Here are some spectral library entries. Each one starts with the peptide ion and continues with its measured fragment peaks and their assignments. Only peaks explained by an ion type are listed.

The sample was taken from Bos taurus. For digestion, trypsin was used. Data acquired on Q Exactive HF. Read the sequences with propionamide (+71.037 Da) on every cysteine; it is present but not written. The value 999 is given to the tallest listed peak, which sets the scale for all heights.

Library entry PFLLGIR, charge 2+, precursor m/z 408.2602
70.066/999 (immonium P),86.097/376 (immonium L/I),120.081/78 (immonium F),175.118/91 (y1),217.133/490 (a2),245.128/275 (b2),
288.204/23 (y2),328.196/26 (y3-NH3),345.224/133 (y3),358.211/72 (b3),458.308/210 (y4),571.391/430 (y5),
718.458/250 (y6)
Match confidence: 98%

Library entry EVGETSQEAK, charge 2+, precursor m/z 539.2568
84.045/70 (immonium E-H2O),84.081/53 (immonium K-NH3),101.071/29 (immonium Q),102.055/262 (a1),129.102/74 (y1-H2O),130.086/53 (y1-NH3),
147.113/170 (y1),157.097/19 (int(VG)),159.076/115 (int(GE-CO)),187.071/630 (int(GE)),200.139/21 (y2-H2O),201.123/999 (a2),
211.108/280 (b2-H2O),213.087/29 (int(ET-H2O)),216.098/32 (int(SQ)),218.150/211 (y2),229.118/172 (b2),231.097/21 (int(ET)),
258.109/22 (int(QE)),258.145/44 (a3),268.127/39 (b3-H2O),270.108/67 (int(GET-H2O)),286.139/21 (b3),288.119/60 (int(GET)),
329.182/83 (y3-H2O),345.140/30 (int(SQE)),347.192/95 (y3),397.171/32 (b4-H2O),416.196/165 (y8-H2O(2+)),446.186/34 (int(ETSQ)),
457.239/23 (y4-H2O),458.227/46 (y4-NH3),475.249/73 (y4),498.222/47 (b5-H2O),562.282/290 (y5),645.319/29 (y6-H2O),
663.330/581 (y6),774.365/30 (y7-H2O),792.366/42 (y7),831.382/55 (y8-H2O),849.393/528 (y8)
Match confidence: 99%

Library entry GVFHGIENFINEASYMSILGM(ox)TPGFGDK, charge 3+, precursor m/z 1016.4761
228.135/114 (int(IN)),244.093/175 (int(EN)),315.130/136 (int(NEA)),319.161/115 (y3),474.198/136 (int(PGFGD)),602.297/179 (y6-H2O),
620.303/999 (y6),685.328/115 (y13(2+)),721.350/298 (y7),740.370/169 (b7),749.857/158 (b14-NH3(2+)),861.409/249 (y9-CH4SO),
868.393/117 (y8),925.409/651 (y9),1001.479/169 (b9),1005.490/168 (b18(2+)),1038.497/415 (y10),1114.567/246 (b10),
1134.549/216 (y11-NH3),1151.579/150 (y11),1228.602/146 (b11),1238.615/136 (y12),1340.633/110 (b12-NH3),1357.642/121 (b12),
1428.685/158 (b13)
Match confidence: 99%